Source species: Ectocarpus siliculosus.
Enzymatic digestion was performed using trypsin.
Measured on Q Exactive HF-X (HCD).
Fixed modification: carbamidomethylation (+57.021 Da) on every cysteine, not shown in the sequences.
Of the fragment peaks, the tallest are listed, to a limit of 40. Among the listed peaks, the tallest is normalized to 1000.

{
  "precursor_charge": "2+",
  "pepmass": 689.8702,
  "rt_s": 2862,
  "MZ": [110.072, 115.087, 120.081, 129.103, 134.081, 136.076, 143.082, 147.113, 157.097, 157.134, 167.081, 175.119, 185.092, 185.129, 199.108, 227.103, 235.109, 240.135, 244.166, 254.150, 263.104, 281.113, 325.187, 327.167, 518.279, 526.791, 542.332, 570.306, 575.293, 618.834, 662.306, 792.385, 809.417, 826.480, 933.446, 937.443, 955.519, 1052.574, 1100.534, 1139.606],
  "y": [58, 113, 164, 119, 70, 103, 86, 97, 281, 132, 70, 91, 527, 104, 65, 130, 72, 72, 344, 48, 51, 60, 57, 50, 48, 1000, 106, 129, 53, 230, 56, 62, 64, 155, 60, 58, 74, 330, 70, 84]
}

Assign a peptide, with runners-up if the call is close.
AAPSPQ(deam)GNIANLPK
Confidence: 0.95

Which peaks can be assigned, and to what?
{"y(1)": 147.113, "y(2)": 244.166, "y(5)": 542.332, "y(8)": 826.480, "y(9)": 955.519, "y(10)": 1052.574, "y(10)++": 526.791, "y(11)": 1139.606, "y(11)++": 570.306, "y(12)++": 618.834, "b(2)": 143.082, "b(3)": 240.135, "b(4)": 327.167, "y(1)-H2O": 129.103, "y(10)-NH3++": 518.279, "a(2)": 115.087, "int. PS-CO": 157.097, "int. IA-CO": 157.134, "int. PS-H2O": 167.081, "int. PS": 185.092, "int. IA": 185.129, "int. PQ(deam)-CO": 199.108, "int. PQ(deam)": 227.103, "int. NLP": 325.187}

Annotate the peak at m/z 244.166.
The signal at m/z 244.166 corresponds to y(2), namely the last 2 residues (PK), charge 1+.

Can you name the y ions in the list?
y1, y2, y5, y8, y9, y10, y11 and y12.

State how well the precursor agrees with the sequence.
Since the calculated m/z is 689.8699, the error works out to +0.4 ppm.